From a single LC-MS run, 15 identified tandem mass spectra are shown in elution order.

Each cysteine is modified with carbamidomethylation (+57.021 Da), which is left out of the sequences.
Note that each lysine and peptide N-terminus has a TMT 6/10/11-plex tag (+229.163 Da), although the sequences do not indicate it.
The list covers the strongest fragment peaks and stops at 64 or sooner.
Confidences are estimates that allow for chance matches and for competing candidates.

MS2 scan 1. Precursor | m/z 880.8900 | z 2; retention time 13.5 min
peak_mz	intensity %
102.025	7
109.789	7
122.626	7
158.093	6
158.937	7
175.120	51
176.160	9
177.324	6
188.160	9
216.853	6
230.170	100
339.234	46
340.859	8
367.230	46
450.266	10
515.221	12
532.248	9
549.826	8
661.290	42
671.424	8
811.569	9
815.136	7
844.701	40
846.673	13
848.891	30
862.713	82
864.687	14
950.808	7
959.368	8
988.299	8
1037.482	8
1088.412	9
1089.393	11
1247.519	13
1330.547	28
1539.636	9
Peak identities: y1-17 (158.093) | y1 (175.120) | cleaved tag (230.170) | a1 (339.234) | b1 (367.230) | b2-64 (450.266) | y4-17 (515.221) | y4 (532.248) | y5 (661.290) | parent-64^2 (848.891) | y10 (1247.519) | y11-64 (1330.547)
Rank 1: HM(+15.99)VNEEDENQDR
Confidence in the match: 90%
From protein: Nexilin (Nexn, Q7TPW1) | Species: Mus musculus | Residues whose order the peaks leave open: V3-D7, N9-D11

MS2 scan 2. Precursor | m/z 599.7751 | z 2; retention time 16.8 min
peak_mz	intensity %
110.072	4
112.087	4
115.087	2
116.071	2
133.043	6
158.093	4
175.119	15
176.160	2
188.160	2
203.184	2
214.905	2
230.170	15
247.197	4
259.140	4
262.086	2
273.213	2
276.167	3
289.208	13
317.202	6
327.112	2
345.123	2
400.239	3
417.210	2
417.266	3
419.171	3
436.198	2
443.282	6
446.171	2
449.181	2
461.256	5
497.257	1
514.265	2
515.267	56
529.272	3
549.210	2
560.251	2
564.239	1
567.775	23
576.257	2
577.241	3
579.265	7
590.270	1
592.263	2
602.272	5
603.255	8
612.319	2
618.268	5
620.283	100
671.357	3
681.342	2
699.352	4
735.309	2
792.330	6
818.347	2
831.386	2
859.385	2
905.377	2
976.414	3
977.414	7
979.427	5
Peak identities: R-17 immonium (112.087) | C(cam) immonium (133.043) | y1-17 (158.093) | y1 (175.119) | cleaved tag (230.170) | y2-17 (259.140) | CT internal (262.086) | y2 (276.167) | a1 (289.208) | b1 (317.202) | PSC-18 internal (327.112) | PSC internal (345.123) | b2-64 (400.239) | y3-17 (419.171) | y3 (436.198) | PSCT internal (446.171) | b3-64 (515.267) | parent-64^2 (567.775) | b3 (579.265) | y5-18 (602.272) | y5-17 (603.255) | b4-64 (612.319) | y5 (620.283) | b5-64 (699.352) | y6 (735.309) | y7-64 (818.347) | b6-64 (859.385) | b6-18 (905.377)
Rank 1: SM(+15.99)DPSCTR
Confidence in the match: 99%
From protein: Myeloid-associated differentiation marker (Myadm, O35682) | Species: Mus musculus | Residues whose order the peaks leave open: P4-S5

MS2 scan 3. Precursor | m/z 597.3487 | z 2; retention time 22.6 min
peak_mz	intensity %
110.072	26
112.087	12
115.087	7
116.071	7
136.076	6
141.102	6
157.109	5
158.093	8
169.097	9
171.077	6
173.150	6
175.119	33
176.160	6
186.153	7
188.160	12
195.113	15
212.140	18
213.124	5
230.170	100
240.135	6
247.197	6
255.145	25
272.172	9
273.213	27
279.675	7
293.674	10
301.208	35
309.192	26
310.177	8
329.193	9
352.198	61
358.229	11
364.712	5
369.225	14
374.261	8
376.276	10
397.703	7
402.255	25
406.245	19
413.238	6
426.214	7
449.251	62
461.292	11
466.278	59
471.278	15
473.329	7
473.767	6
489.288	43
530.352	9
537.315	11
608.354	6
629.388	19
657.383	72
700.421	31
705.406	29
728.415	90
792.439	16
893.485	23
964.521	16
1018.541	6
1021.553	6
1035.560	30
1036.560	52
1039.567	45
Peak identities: R-17 immonium (112.087) | PA-28 internal (141.102) | y1-18 (157.109) | y1-17 (158.093) | PA internal (169.097) | y1 (175.119) | PP internal (195.113) | cleaved tag (230.170) | PAA internal (240.135) | y2-17 (255.145) | y2 (272.172) | a1 (273.213) | b1 (301.208) | y3-17 (352.198) | y3 (369.225) | a2 (374.261) | b2 (402.255) | y4-17 (449.251) | a3 (461.292) | y4 (466.278) | b3-18 (471.278) | b3 (489.288) | y5 (537.315) | y6 (608.354) | a5 (629.388) | b5 (657.383) | a6 (700.421) | y7 (705.406) | b6 (728.415) | y8 (792.439) | y9 (893.485)
Rank 1: ATSPAAPPPR
Confidence in the match: 99%
From protein: Synemin (Synm, Q70IV5) | Species: Mus musculus | Residues whose order the peaks leave open: none

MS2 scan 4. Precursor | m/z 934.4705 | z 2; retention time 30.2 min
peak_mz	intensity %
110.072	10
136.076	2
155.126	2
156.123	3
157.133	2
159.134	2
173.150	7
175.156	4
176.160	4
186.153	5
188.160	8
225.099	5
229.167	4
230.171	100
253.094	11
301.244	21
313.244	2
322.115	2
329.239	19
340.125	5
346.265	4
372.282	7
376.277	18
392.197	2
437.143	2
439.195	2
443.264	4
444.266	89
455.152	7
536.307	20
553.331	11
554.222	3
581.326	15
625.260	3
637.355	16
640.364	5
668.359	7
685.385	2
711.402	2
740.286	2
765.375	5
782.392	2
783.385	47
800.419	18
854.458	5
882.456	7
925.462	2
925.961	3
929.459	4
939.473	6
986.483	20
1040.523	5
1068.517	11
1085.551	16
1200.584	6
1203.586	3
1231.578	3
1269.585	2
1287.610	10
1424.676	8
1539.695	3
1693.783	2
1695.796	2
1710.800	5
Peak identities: H immonium (110.072) | Y immonium (136.076) | HS internal (225.099) | cleaved tag (230.171) | DH internal (253.094) | a1 (301.244) | DHS-18 internal (322.115) | b1 (329.239) | DHS internal (340.125) | y1 (376.277) | HSDV internal (439.195) | b2 (444.266) | DHSD internal (455.152) | y2 (536.307) | a3 (553.331) | b3 (581.326) | y3 (637.355) | a4 (640.364) | b4 (668.359) | b5-18 (765.375) | b5 (783.385) | y4 (800.419) | a6 (854.458) | b6 (882.456) | parent-18^2 (925.462) | parent-17^2 (925.961) | y5 (929.459) | b7 (939.473) | y6 (986.483) | a8 (1040.523) | b8 (1068.517) | y7 (1085.551) | y8 (1200.584) | a9 (1203.586) | b9 (1231.578) | y9 (1287.610) | y10 (1424.676) | y11 (1539.695)
Rank 1: VDHSDVGEYTCK
Confidence in the match: 99%
From protein: Titin (Ttn, A2ASS6) | Species: Mus musculus | Residues whose order the peaks leave open: none

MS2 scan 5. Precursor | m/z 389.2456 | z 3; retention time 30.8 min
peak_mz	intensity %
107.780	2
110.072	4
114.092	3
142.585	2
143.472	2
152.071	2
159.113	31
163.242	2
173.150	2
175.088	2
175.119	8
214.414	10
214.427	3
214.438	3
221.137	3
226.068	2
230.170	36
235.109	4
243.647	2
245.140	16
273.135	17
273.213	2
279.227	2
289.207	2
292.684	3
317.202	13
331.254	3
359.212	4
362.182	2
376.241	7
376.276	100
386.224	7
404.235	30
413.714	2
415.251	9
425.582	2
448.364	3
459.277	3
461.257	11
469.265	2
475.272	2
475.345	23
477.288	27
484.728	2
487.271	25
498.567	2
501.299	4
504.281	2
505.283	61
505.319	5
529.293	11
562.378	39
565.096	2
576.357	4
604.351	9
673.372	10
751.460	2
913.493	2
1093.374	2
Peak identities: cleaved tag (230.170) | a1 (289.207) | b1 (317.202) | a2 (376.241) | y1 (376.276) | b2-18 (386.224) | b2 (404.235) | y2 (475.345) | a3 (477.288) | b3-18 (487.271) | b3 (505.283) | y3 (562.378) | a4 (576.357) | b4 (604.351) | b5-18 (673.372)
Rank 1: SSTVSVK
Confidence in the match: 99%
Residues whose order the peaks leave open: none

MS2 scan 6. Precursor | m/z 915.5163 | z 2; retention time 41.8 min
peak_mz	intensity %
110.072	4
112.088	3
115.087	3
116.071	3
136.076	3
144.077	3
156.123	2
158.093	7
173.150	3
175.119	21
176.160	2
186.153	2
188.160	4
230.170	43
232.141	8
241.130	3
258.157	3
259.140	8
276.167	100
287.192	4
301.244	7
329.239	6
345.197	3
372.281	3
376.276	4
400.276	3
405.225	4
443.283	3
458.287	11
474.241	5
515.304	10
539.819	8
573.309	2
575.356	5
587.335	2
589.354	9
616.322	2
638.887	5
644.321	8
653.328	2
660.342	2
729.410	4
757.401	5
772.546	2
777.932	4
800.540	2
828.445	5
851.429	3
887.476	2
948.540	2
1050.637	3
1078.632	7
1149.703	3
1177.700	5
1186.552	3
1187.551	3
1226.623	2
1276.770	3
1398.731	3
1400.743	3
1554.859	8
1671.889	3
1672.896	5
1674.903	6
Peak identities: R-17 immonium (112.088) | Y immonium (136.076) | y1-17 (158.093) | y1 (175.119) | cleaved tag (230.170) | y2-18 (258.157) | y2-17 (259.140) | y2 (276.167) | a1 (301.244) | b1 (329.239) | b2 (443.283) | b5^2 (539.819) | NKD internal (587.335) | b6^2 (589.354) | b7^2 (638.887) | y5 (653.328) | a3 (772.546) | b9^2 (777.932) | b3 (800.540) | a5 (1050.637) | b5 (1078.632) | a6 (1149.703) | b6 (1177.700) | b7 (1276.770) | b9 (1554.859)
Rank 1: VNKDYVVYDTR
Confidence in the match: 99%
From protein: Titin (Ttn, A2ASS6) | Species: Mus musculus | Residues whose order the peaks leave open: D4-Y5, Y8-D9

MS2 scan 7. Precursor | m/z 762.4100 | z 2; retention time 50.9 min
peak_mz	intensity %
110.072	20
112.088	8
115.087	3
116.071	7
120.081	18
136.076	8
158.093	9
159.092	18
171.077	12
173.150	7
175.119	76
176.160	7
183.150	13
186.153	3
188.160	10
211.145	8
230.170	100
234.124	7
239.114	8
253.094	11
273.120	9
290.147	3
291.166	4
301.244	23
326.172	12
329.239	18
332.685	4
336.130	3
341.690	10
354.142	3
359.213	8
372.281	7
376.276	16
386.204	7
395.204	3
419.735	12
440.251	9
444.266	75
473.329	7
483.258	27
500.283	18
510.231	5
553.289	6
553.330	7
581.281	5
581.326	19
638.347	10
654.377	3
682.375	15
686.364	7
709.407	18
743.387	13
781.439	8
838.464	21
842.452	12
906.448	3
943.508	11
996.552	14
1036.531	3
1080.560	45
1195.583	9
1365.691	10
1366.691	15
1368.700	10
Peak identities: H immonium (110.072) | R-17 immonium (112.088) | y1-17 (158.093) | W immonium (159.092) | y1 (175.119) | PL-28 internal (183.150) | PL internal (211.145) | cleaved tag (230.170) | HT internal (239.114) | DH internal (253.094) | y2-17 (273.120) | y2 (290.147) | a1 (301.244) | PLD internal (326.172) | b1 (329.239) | DHT-18 internal (336.130) | DHT internal (354.142) | y3-17 (386.204) | HTVG internal (395.204) | b6^2 (419.735) | b2 (444.266) | y4-17 (483.258) | y4 (500.283) | a3 (553.330) | b3 (581.326) | a4 (654.377) | b4 (682.375) | y5 (686.364) | y6 (743.387) | b5 (781.439) | b6 (838.464) | y7 (842.452) | y8 (943.508) | y9 (1080.560) | y10 (1195.583)
Rank 1: VDHTVGWPLDR
Confidence in the match: 90%
From protein: Electron transfer flavoprotein-ubiquinone oxidoreductase, mitochondrial (Etfdh, Q921G7) | Species: Mus musculus | Residues whose order the peaks leave open: P8-L9

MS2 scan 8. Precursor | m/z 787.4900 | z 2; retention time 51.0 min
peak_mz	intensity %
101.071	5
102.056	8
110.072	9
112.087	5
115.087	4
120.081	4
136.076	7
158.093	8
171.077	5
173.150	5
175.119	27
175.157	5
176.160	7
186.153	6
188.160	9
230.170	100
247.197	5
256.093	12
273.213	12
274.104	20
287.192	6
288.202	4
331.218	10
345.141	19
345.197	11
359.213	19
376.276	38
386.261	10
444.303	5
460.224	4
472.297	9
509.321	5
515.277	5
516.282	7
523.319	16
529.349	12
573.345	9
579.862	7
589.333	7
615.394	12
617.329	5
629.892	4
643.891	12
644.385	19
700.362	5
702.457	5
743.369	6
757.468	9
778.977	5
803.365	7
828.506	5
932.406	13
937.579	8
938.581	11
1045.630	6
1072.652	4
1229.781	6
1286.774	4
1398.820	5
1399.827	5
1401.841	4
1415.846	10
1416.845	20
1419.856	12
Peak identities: Q immonium (101.071) | E immonium (102.056) | R-17 immonium (112.087) | y1-17 (158.093) | y1 (175.119) | cleaved tag (230.170) | y2 (288.202) | b1 (345.197) | b5^2 (523.319) | y4 (529.349) | b6^2 (579.862) | y8^2 (615.394) | b7^2 (643.891) | b2 (702.457) | parent-17^2 (778.977) | b5 (1045.630) | y8 (1229.781) | b7 (1286.774)
Rank 1: DKLTELQLR
Confidence in the match: 99%
From protein: Transmembrane emp24 domain-containing protein 4 (Tmed4, Q8R1V4) | Species: Mus musculus | Residues whose order the peaks leave open: L3-E5

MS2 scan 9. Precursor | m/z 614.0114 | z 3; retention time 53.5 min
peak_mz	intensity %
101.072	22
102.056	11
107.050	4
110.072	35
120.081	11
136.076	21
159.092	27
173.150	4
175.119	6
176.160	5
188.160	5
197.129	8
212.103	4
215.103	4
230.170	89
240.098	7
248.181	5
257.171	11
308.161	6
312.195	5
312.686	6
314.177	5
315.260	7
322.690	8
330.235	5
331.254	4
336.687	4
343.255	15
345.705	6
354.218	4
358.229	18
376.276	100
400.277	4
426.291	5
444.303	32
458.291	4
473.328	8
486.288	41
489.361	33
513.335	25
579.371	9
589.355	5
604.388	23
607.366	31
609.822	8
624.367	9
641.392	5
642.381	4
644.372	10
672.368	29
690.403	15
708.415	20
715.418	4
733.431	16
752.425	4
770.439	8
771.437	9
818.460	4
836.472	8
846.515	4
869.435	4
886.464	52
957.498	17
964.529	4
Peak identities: Q immonium (101.072) | E immonium (102.056) | H immonium (110.072) | W immonium (159.092) | VD internal (215.103) | cleaved tag (230.170) | y2^2 (257.171) | y3-17^2 (312.686) | a1 (330.235) | b1 (358.229) | y1 (376.276) | a2 (458.291) | b2 (486.288) | y2 (513.335) | y3-17 (624.367) | y3 (641.392) | a3 (644.372) | b3 (672.368) | y4-18 (752.425) | y4 (770.439) | b4 (771.437) | b5-17 (869.435) | b5 (886.464) | b6 (957.498)
Rank 1: QQWVDAIEQHK
Confidence in the match: 99%
From protein: Ceramide transfer protein (Cert1, Q9EQG9) | Species: Mus musculus | Residues whose order the peaks leave open: none

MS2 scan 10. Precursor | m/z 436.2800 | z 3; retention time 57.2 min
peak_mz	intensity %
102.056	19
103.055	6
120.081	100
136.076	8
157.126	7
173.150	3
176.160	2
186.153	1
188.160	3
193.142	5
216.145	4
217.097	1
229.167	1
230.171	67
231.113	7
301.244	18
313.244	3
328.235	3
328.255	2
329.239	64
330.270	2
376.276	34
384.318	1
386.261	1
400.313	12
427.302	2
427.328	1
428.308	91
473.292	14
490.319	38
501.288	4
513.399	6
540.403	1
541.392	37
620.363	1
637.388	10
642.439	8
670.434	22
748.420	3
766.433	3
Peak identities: E immonium (102.056) | F immonium (120.081) | cleaved tag (230.171) | a1 (301.244) | b1 (329.239) | y1 (376.276) | a2 (400.313) | b2 (428.308) | y2-17 (473.292) | y2 (490.319) | a3 (513.399) | b3 (541.392) | y3-17 (620.363) | y3 (637.388) | a4 (642.439) | b4 (670.434) | y4-18 (748.420) | y4 (766.433)
Rank 1: VVIEFNK
Confidence in the match: 90%
From protein: Myosin light chain 6B (Myl6b, Q8CI43) | Species: Mus musculus | Residues whose order the peaks leave open: none

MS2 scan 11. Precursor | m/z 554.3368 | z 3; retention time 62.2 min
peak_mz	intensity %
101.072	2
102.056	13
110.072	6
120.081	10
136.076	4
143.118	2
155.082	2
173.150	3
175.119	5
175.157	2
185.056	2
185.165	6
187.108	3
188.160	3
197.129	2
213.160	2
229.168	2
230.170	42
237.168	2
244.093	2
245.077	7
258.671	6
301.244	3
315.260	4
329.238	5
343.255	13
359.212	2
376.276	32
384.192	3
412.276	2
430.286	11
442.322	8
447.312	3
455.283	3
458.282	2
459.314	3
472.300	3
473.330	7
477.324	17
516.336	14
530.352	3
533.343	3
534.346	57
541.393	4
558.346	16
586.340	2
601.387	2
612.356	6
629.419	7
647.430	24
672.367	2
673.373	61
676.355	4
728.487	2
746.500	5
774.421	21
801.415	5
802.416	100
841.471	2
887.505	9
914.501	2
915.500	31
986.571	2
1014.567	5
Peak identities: Q immonium (101.072) | E immonium (102.056) | IV-28 internal (185.165) | IV internal (213.160) | cleaved tag (230.170) | QD internal (244.093) | DE internal (245.077) | y3-18^2 (258.671) | a1 (315.260) | b1 (343.255) | y1 (376.276) | b2-18 (412.276) | b2 (430.286) | y2-18 (459.314) | y2 (477.324) | y3-18 (516.336) | a3 (530.352) | y3 (534.346) | b3 (558.346) | y4-18 (629.419) | y4 (647.430) | b4 (673.373) | y5-18 (728.487) | y5 (746.500) | a5 (774.421) | b5 (802.416) | a6 (887.505) | b6 (915.500) | a7 (986.571) | b7 (1014.567)
Rank 1: LSQDEIVLGTK
Confidence in the match: 99%
From protein: Kinesin light chain 2 (Klc2, O88448) | Species: Mus musculus | Residues whose order the peaks leave open: none

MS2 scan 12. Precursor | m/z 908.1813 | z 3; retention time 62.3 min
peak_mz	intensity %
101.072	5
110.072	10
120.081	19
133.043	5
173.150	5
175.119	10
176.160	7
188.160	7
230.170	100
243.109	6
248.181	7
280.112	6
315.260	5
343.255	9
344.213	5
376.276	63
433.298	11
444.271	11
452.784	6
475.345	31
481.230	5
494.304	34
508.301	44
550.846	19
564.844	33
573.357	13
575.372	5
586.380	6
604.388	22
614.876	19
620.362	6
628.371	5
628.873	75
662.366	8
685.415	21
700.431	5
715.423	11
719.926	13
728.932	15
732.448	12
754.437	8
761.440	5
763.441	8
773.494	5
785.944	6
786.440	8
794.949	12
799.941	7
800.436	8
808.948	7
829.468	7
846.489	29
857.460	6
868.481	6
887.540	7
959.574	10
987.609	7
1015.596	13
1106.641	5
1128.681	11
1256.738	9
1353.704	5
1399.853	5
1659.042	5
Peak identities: Q immonium (101.072) | F immonium (120.081) | C(cam) immonium (133.043) | cleaved tag (230.170) | NQ internal (243.109) | y1 (376.276) | b4^2 (444.271) | y2 (475.345) | b5^2 (508.301) | b6^2 (564.844) | y3-18 (586.380) | y3 (604.388) | b7-17^2 (620.362) | b7^2 (628.873) | b8^2 (685.415) | y4-17 (715.423) | b9-18^2 (719.926) | b9^2 (728.932) | y4 (732.448) | b3 (773.494) | b10-18^2 (799.941) | b10-17^2 (800.436) | b10^2 (808.948) | y5-17 (829.468) | y5 (846.489) | b4 (887.540) | y6 (959.574) | b5 (1015.596) | y7 (1106.641) | b6 (1128.681) | b7 (1256.738) | y9 (1353.704)
Rank 1: GKENQLQLSCFINQEVK
Confidence in the match: 99%
From protein: Ubiquitin carboxyl-terminal hydrolase 14 (Usp14, Q9JMA1) | Species: Mus musculus | Residues whose order the peaks leave open: G1-E3

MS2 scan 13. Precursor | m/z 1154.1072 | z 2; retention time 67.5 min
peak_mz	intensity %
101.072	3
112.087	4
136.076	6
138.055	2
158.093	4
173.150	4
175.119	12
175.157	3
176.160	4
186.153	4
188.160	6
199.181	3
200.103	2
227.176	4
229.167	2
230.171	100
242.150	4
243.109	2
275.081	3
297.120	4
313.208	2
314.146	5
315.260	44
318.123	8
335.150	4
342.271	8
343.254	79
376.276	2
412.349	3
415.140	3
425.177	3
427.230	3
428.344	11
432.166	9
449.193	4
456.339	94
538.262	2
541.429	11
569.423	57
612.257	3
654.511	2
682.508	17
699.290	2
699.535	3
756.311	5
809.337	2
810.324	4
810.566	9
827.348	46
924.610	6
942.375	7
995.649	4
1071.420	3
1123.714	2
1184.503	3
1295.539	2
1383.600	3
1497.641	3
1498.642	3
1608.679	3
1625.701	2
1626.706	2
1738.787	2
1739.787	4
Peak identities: Q immonium (101.072) | R-17 immonium (112.087) | Y immonium (136.076) | y1-17 (158.093) | y1 (175.119) | LI-28 internal (199.181) | AQ internal (200.103) | LI internal (227.176) | cleaved tag (230.171) | IQ internal (242.150) | QN internal (243.109) | NC internal (275.081) | QNA internal (314.146) | a1 (315.260) | y2-17 (318.123) | y2 (335.150) | b1 (343.254) | IQNA internal (427.230) | a2 (428.344) | y3-17 (432.166) | y3 (449.193) | b2 (456.339) | a3 (541.429) | b3 (569.423) | y4 (612.257) | a4 (654.511) | b4 (682.508) | y5 (699.290) | y6 (756.311) | y7-18 (809.337) | y7-17 (810.324) | b5 (810.566) | y7 (827.348) | b6 (924.610) | y8 (942.375) | b7 (995.649) | y9 (1071.420) | b8 (1123.714) | y10 (1184.503) | y11-17 (1295.539) | y12 (1383.600) | y13 (1497.641) | y13 iso1 (1498.642) | y14-17 (1608.679) | y14 (1625.701) | y14 iso1 (1626.706) | y15 (1738.787) | y15 iso1 (1739.787)
Rank 1: ILIIQNAQLEDAGSYNCR
Confidence in the match: 99%
From protein: Titin (Ttn, A2ASS6) | Species: Mus musculus | Residues whose order the peaks leave open: none

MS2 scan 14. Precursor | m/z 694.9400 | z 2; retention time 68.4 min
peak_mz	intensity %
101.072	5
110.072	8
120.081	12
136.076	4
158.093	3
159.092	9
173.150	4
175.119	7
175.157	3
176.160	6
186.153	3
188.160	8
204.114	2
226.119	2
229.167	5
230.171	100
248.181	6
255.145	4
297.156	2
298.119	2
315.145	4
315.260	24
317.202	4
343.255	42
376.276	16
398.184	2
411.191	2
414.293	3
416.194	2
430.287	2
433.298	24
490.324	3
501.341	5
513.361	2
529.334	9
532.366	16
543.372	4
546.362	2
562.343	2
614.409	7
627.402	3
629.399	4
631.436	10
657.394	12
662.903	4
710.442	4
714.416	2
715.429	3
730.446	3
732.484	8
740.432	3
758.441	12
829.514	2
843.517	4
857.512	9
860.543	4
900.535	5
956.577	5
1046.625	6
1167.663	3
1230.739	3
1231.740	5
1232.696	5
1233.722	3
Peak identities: Q immonium (101.072) | W immonium (159.092) | cleaved tag (230.171) | WQ internal (315.145) | a1 (315.260) | b1 (343.255) | y1 (376.276) | WQT-18 internal (398.184) | WQT internal (416.194) | y2 (433.298) | a2 (501.341) | b2 (529.334) | y3 (532.366) | y4-17 (614.409) | a3 (629.399) | y4 (631.436) | b3 (657.394) | a4 (730.446) | y5 (732.484) | b4-18 (740.432) | b4 (758.441) | a5 (829.514) | y6-17 (843.517) | b5 (857.512) | y6 (860.543) | b6 (956.577) | y7 (1046.625)
Rank 1: LWQTVVGK
Confidence in the match: 99%
From protein: Serine-threonine kinase receptor-associated protein (Strap, Q9Z1Z2) | Species: Mus musculus | Residues whose order the peaks leave open: none

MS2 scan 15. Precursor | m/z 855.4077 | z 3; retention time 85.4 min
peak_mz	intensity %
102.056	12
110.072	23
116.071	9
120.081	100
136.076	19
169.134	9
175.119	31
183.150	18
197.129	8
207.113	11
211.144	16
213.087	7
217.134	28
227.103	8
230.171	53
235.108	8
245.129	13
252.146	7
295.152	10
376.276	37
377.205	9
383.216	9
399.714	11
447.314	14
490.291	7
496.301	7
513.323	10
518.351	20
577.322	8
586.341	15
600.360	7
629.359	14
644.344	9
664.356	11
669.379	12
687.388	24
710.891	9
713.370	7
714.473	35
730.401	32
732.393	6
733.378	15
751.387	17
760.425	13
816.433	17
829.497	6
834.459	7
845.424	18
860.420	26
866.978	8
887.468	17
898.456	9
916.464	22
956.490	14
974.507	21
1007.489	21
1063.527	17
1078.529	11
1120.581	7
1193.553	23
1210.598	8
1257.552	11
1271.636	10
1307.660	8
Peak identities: E immonium (102.056) | H immonium (110.072) | F immonium (120.081) | y1 (175.119) | cleaved tag (230.171) | y2-17 (295.152) | b1 (377.205) | y3 (383.216) | b2 (490.291) | y4 (496.301) | b3-64 (513.323) | b3 (577.322) | b4-64 (600.360) | b4 (664.356) | b5-64 (687.388) | y6-17 (713.370) | y6 (730.401) | b5-18 (733.378) | b5 (751.387) | b6-64 (834.459) | y7 (845.424) | b6 (898.456) | y8 (916.464) | y9 (1063.527) | b8-64 (1078.529) | b9-64 (1193.553) | y10 (1210.598) | b9 (1257.552) | y11 (1307.660)
Rank 1: M(+15.99)LSSSFEDDPFFADSFLAHR
Confidence in the match: 99%
From protein: Myeloid leukemia factor 1 (Mlf1, Q9QWV4) | Species: Mus musculus | Residues whose order the peaks leave open: E7-D9, S15-F16, A18-H19

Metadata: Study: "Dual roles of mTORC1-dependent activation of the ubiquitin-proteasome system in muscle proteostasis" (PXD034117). The biological source of the sample is Mus musculus. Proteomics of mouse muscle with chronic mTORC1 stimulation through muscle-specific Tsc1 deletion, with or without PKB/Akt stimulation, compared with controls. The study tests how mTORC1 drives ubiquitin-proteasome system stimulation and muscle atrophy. Experimental condition: material: skeletal muscle. Cleavage enzyme: trypsin. Run on Q Exactive HF.